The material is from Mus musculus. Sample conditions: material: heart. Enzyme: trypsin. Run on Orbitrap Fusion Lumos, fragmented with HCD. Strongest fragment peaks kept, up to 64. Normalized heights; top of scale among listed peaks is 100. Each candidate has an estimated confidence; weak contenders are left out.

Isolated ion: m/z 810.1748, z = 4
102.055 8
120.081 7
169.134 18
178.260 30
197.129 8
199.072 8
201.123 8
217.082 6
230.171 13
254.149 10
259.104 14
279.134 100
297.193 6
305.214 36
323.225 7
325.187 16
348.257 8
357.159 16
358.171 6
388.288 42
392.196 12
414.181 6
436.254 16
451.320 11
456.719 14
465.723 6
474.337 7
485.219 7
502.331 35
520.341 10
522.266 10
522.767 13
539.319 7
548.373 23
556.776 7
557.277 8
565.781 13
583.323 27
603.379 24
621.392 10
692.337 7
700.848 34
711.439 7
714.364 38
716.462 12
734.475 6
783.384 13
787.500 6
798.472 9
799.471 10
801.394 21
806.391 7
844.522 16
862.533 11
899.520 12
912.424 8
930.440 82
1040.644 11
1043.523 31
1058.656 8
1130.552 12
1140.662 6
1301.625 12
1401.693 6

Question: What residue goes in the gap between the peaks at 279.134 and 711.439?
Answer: Delta = 432.305; match: lysine (K) with a TMTpro tag (residue mass 432.302).

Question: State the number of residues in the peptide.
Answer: The peptide has 24 residues.

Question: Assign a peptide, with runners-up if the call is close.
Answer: (+304.21)-MFMSELSGNVIDIC(+57.02)PVGALTSK(+304.21)PY
Estimated probability: 0.99

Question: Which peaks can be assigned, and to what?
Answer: Imm-E 102.06; Imm-F 120.08; int(PVG) 254.15; int(SGN) 259.10; y2+ 279.13; cleaved tag 305.21; int(PVGA) 325.19; int(C(+57.02)PV) 357.16; int(SGNV) 358.17; int(C(+57.02)PVG) 414.18; b1+ 436.25; int(PVGALT) 539.32; b2+ 583.32; int(TSK(+304.21)-H2O) 603.38; int(TSK(+304.21)) 621.39; y3+ 711.44; b3+ 714.36; int(LTSK(+304.21)) 734.48; b4-H2O+ 783.38; y4+ 798.47; b4+ 801.39; y5+ 899.52; b5-H2O+ 912.42; b5+ 930.44; b6+ 1043.52; b7+ 1130.55; y8+ 1140.66; b9+ 1301.63

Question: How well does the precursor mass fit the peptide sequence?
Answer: Calculated m/z: 810.1768; error: -2.5 ppm.